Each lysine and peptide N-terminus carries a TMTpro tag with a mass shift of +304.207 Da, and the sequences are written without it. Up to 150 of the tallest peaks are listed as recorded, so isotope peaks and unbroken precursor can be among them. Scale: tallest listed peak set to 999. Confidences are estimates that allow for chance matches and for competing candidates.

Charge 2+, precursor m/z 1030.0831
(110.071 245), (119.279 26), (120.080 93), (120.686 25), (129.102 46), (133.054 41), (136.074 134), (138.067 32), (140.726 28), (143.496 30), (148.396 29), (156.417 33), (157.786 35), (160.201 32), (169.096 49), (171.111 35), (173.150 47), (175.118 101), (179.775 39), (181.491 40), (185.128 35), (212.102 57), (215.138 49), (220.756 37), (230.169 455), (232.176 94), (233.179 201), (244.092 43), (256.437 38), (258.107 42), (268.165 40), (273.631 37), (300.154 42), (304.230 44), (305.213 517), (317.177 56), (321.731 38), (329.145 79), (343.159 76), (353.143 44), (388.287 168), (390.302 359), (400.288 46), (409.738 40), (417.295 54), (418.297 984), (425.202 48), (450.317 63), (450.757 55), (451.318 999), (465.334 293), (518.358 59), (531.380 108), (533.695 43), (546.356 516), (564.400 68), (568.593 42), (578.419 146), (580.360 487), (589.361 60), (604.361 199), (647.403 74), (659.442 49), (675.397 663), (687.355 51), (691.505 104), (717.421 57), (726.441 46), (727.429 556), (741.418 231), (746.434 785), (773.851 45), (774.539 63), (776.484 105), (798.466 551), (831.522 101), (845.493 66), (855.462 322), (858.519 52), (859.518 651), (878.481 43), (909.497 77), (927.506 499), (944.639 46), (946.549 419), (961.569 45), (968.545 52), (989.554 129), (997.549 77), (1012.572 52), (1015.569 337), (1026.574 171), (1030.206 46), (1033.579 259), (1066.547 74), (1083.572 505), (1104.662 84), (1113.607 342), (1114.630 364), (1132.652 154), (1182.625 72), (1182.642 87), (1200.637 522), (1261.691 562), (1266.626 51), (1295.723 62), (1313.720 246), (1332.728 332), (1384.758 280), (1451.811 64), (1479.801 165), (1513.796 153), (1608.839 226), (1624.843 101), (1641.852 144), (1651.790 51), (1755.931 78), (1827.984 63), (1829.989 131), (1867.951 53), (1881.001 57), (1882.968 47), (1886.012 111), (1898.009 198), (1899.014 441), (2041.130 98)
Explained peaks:
  451.318 y1+
  580.360 y2+
  727.429 y3+
  798.466 y4+
  927.506 y5+
  1026.574 y6+
  1113.607 y7+
  1200.637 y8+
  1313.720 y9+
  1384.758 y10+
  1513.796 y11+
  1641.852 y12+
  418.297 b1+
  546.356 b2+
  675.397 b3+
  746.434 b4+
  859.518 b5+
  946.549 b6+
  1033.579 b7+
  1132.652 b8+
  1261.691 b9+
  1332.728 b10+
  1479.801 b11+
  1608.839 b12+
  909.497 y5-H2O+
  1182.625 y8-H2O+
  1295.723 y9-H2O+
  1624.843 y12-NH3+
  1015.569 b7-H2O+
  1114.630 b8-H2O+
  390.302 a1+
  518.358 a2+
  647.403 a3+
  831.522 a5+
  1451.811 a11+
  185.128 int(AL)
  258.107 int(QE)
  300.154 int(VEA)
  329.145 int(QEA)
  120.080 immonium F
  305.213 intact tag
Hits:
  LQEALSSVEAFEK (near certain, 99%)
Modifications: only the fixed ones | Chemical formula: C80[13C]14H153N17[15N]4O29 | Monoisotopic mass: 2058.1494 Da | Share of listed intensity explained: 63% | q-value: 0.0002 | Source protein: Trafficking protein particle complex subunit 10 (Trappc10, Q3TLI0) | Position in protein: 444-456 | Species: Mus musculus | Precursor neutral mass: 2058.152 Da

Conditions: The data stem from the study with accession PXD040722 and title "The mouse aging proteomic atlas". Organism(s): Mus musculus. Conditions of this sample: strain: C57BL/6J; genotype: wild type; mixed in run: ages 6, 15, 24 and 30 months. Protease: trypsin. Instrument: Orbitrap Fusion Lumos.